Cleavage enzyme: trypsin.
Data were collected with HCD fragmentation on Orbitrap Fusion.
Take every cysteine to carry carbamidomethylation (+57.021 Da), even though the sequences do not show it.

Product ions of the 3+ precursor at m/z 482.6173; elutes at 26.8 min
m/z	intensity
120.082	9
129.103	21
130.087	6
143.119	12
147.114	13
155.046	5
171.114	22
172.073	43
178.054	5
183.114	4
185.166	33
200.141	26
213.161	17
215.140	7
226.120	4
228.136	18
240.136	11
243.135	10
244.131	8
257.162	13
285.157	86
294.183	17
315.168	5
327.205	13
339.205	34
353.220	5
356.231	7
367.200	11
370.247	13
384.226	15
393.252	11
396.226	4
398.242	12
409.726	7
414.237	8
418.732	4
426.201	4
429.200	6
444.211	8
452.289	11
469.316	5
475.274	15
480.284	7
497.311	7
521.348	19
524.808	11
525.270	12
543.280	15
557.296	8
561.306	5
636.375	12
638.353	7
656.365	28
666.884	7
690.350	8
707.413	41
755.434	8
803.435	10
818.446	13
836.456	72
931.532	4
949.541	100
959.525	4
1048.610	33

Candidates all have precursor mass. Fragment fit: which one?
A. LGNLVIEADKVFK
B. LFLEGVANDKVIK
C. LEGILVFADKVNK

Answer A: LGNLVIEADKVFK. A count of matched b and y ions gives 17 for A, 2 for B and 3 for C.

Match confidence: very strong, 99%
Fragment ions: y1 147.114, y2 294.183, y3 393.252, y4 521.348, y5 636.375, y6 707.413, y7 836.456, y7 2+ 418.732, y8 949.541, y8 2+ 475.274, y9 1048.610, y9 2+ 524.808, y12 2+ 666.884, b2 171.114, b3 285.157, b4 398.242, b5 497.311, y1-H2O 129.103, y1-NH3 130.087, y7-H2O 818.446, y7-H2O 2+ 409.726, y8-H2O 931.532, b5-NH3 480.284, a2 143.119, a3 257.162, a4 370.247, a5 469.316, internal GN 172.073, internal LV-CO 185.166, internal NL-CO 200.141, internal LV 213.161, internal IE-CO 215.140, internal NL 228.136, internal IE 243.135, internal DK 244.131, internal ADK 315.168, internal NLV 327.205, internal GNLV 384.226, internal ADKV 414.237, internal IEAD 429.200, internal EADK 444.211, immonium F 120.082